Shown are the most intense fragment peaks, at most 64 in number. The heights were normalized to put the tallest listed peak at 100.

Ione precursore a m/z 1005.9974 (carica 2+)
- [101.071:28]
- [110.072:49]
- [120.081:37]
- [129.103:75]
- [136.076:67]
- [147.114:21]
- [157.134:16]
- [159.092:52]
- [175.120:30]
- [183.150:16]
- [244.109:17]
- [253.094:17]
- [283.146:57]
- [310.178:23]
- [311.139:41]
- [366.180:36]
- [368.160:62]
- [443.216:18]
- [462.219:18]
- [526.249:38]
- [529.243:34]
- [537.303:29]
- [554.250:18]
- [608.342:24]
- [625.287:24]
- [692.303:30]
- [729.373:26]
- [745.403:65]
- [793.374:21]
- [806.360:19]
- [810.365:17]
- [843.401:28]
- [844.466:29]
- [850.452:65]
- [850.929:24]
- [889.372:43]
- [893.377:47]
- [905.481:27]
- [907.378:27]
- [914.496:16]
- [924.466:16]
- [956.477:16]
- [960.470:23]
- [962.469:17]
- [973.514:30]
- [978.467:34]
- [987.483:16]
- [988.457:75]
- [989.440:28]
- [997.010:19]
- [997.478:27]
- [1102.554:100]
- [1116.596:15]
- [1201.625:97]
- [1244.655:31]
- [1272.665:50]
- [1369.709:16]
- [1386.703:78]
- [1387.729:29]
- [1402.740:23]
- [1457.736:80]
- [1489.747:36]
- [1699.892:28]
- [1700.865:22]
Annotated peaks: [(147.114, "y1 +K"), (310.178, "y2 +Y"), (537.303, "y4 +NL"), (608.342, "y5 +A"), (745.403, "y6 +H"), (844.466, "y7 +V"), (973.514, "y8 +E"), (1102.554, "y9 +E"), (1201.625, "y10 +V"), (1272.665, "y11 +A"), (1386.703, "y12 +N"), (1457.736, "y13 +A"), (729.373, "y13++"), (1700.865, "y15 +GW"), (850.929, "y15++"), (924.466, "y16++ +F"), (311.139, "b2 +YF"), (368.160, "b3 +G"), (554.250, "b4 +W"), (625.287, "b5 +A"), (810.365, "b7 +NA"), (129.103, "y1-H2O"), (956.477, "y8-NH3"), (283.146, "a2"), (526.249, "a4"), (997.478, "precursor-NH3++"), (244.109, "internal GW"), (366.180, "internal EVH"), (110.072, "Imm-H"), (120.081, "Imm-F"), (136.076, "Imm-Y"), (159.092, "Imm-W")]
ID: YFGWANAVEEVHANLYK - secure, 99%
Chemical formula: C95H131N23O26; Calculated mass: 2009.9636 Da; Precursor mass error: +8.3 ppm; Cleavages seen: 15 of 16; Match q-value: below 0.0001; Taxon: Nitratidesulfovibrio vulgaris; Neutral mass: 2009.980 Da

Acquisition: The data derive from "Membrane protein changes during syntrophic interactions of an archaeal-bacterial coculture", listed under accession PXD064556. The study's record names Nitratidesulfovibrio vulgaris str. Hildenborough and Methanococcus maripaludis S2. Experimental condition: material: whole cells; medium: CCMA medium, anaerobic, 37 °C; time: stationary phase. Enzyme used for proteolysis: trypsin. Data were collected with HCD fragmentation on Orbitrap Exploris 480.